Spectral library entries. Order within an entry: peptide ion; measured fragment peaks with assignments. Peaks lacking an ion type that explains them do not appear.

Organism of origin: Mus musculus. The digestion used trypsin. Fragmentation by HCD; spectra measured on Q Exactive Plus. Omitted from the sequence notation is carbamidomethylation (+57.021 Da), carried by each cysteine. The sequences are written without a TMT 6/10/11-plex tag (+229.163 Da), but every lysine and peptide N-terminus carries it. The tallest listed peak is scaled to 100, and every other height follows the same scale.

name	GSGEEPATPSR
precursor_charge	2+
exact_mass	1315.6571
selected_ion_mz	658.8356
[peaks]
112.0873 / 11 [Imm-R-NH3]
157.0973 / 8 [internal PS-CO]
158.0923 / 24 [y1-NH3]
169.0972 / 9 [internal PA]
175.1190 / 97 [y1]
185.0921 / 17 [internal PS]
230.1701 / 100 [cleaved tag]
245.1242 / 17 [y2-NH3]
259.1959 / 8 [a1]
270.1449 / 11 [internal PAT]
287.1912 / 18 [b1]
342.1770 / 64 [y3-NH3]
346.2281 / 8 [a2]
359.2034 / 27 [y3]
374.2238 / 12 [b2]
431.2449 / 8 [b3]
443.2243 / 10 [y4-NH3]
532.2921 / 16 [a4]
560.2865 / 52 [b4]
610.3328 / 7 [y6-H2O]
611.3143 / 9 [y6-NH3]
628.3409 / 86 [y6]
649.8303 / 35 [parent-H2O 2+]
661.3353 / 31 [a5]
689.3298 / 99 [b5]
757.3837 / 15 [y7]
786.3830 / 11 [b6]
829.4233 / 12 [a7]
857.4187 / 27 [b7]
930.4720 / 10 [a8]
943.4412 / 7 [y9]
958.4659 / 20 [b8]
1030.4838 / 7 [y10]
Confidence in the match: 0.99